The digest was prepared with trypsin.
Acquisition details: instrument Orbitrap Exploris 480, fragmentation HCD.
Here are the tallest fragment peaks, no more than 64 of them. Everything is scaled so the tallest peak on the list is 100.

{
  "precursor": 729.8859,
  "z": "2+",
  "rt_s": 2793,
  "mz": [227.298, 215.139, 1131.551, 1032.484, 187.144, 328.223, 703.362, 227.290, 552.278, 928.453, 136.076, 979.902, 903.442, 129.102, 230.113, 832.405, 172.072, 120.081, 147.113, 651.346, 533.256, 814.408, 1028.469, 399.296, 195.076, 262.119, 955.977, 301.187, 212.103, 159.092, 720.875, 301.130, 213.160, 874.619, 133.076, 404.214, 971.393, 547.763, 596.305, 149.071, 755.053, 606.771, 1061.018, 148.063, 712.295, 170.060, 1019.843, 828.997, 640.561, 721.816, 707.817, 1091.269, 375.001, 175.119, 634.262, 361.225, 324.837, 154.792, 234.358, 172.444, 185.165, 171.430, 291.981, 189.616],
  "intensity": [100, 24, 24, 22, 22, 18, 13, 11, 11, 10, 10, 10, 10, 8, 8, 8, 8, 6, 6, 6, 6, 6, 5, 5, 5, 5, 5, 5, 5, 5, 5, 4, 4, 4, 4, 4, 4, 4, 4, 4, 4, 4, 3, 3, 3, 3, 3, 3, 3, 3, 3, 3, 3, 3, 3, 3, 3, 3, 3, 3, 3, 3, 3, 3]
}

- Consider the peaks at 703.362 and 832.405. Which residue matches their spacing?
  The separation is 129.043, consistent with glutamate (E) at residue mass 129.043.

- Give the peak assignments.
  129.102	y1-H2O
147.113	y1
187.144	a2
215.139	b2
328.223	b3
404.214	y3
533.256	y4
703.362	y6
720.875	precursor-H2O++
832.405	y7
903.442	y8
1032.484	y9
1131.551	y10

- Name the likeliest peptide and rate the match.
  TLLVEAEGIEQEK - 0.99